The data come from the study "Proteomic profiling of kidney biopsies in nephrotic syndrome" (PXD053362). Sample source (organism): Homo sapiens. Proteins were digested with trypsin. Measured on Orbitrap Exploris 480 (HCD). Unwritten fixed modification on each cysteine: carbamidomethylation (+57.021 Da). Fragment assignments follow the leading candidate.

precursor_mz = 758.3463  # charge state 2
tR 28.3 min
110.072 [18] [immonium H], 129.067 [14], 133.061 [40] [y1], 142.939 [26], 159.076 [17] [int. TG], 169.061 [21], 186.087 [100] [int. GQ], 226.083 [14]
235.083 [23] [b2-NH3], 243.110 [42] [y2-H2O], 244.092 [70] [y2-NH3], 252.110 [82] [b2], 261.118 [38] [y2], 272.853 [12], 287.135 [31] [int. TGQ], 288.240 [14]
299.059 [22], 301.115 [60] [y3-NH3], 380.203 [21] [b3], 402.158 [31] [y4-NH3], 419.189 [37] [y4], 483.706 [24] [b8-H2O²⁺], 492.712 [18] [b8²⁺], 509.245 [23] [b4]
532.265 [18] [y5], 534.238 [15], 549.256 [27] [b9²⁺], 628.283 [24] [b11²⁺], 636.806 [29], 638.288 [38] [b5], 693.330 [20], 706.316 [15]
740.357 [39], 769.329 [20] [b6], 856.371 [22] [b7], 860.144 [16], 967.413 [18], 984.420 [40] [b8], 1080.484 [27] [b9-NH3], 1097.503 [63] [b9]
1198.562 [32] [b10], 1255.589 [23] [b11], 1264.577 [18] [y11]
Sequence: NHKEEMSQLTGQN, probability 0.99
Formula: C60H98N20O24S | Error: -0.2 ppm | Share of listed intensity explained: 79% | Bonds covered: 11 of 12 | Species: Homo sapiens | Precursor neutral mass: 1514.678 Da | Peptide ends: one end was not made by the enzyme | Residues whose order the peaks leave open: N1-H2